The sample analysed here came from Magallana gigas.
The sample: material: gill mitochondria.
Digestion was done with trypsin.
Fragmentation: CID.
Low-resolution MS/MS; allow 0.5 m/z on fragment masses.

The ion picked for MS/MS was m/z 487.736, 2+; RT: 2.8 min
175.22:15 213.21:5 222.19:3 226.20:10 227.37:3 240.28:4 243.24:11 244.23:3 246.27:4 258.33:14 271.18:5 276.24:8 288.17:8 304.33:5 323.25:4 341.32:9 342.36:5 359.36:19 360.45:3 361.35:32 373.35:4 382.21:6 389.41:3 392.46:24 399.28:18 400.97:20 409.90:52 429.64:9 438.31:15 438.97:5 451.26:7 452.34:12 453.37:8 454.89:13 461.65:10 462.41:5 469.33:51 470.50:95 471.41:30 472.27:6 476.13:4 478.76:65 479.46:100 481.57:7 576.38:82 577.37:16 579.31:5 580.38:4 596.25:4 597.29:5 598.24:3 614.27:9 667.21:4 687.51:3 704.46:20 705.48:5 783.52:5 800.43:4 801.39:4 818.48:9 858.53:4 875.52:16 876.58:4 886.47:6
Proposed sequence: VGNQSQGER
Assignment confidence: very strong
Formula: C37H63N15O16 | Explained intensity: 47% | Cleavages seen: 7 of 8 | Observed mass: 973.457 Da
Assigned peaks: 175.22 y1 | 243.24 a3 | 271.18 b3 | 304.33 y2 | 361.35 y3 | 382.21 b4-NH3 | 399.28 b4 | 409.90 y7^2+ | 438.31 y8^2+ | 469.33 b5-NH3 | 478.76 parent-H2O^2+ | 576.38 y5 | 577.37 y5 isotope | 597.29 b6-NH3 | 614.27 b6 | 704.46 y6 | 705.48 y6 isotope | 783.52 b8-NH3 | 818.48 y7 | 858.53 y8-NH3 | 875.52 y8 | 876.58 y8 isotope